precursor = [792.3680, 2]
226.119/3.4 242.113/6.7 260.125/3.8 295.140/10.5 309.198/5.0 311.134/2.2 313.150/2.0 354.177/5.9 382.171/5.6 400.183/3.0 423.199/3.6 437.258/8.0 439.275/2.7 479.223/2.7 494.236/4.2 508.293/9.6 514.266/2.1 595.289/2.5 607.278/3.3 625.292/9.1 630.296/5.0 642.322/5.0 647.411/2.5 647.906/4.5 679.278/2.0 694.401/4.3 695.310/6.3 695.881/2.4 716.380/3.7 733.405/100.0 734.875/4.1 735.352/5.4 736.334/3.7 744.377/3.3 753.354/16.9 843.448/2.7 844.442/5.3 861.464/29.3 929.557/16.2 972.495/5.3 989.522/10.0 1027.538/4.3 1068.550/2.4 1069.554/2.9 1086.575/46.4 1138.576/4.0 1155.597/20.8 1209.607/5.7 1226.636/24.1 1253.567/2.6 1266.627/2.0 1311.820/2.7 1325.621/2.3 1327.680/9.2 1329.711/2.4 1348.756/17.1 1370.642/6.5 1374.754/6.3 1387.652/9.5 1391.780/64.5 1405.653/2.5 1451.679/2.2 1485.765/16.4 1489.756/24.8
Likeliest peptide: SATAS[+79.9663]PQQPQAQQR[+6.0201] [99%]
Modified residues: phosphorylation on S5 and a heavy SILAC label on R14 | Calculated mass: 1582.7196 Da | Precursor error: +1.1 ppm | Bonds covered: 9 of 13 | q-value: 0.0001 | Order not shown by the fragments: S1-T3, P9-Q10, Q13-R14
Peak annotations: [(733.405, "y6"), (1086.575, "y9"), (861.464, "y7"), (1226.636, "y11-H3PO4"), (1155.597, "y10-H3PO4"), (753.354, "b8-H3PO4"), (989.522, "y8"), (508.293, "y4"), (1327.680, "y12-H3PO4"), (625.292, "b7-H3PO4"), (437.258, "y3"), (242.113, "b3-H2O"), (354.177, "internal PQQ"), (972.495, "y8-NH3"), (844.442, "y7-NH3"), (309.198, "y2"), (260.125, "b3"), (716.380, "y6-NH3"), (226.119, "internal PQ"), (400.183, "b5-H3PO4"), (1069.554, "y9-NH3"), (1253.567, "y10"), (313.150, "b4-H2O")]

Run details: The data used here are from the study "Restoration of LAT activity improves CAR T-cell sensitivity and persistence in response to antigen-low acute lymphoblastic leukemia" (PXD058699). Sampled organism(s): Homo sapiens. Proteolysis was carried out with trypsin. What were the spectra measured on? Q Exactive HF-X. Processing: isotope clusters collapsed and converted to charge 1; other peaks left as measured.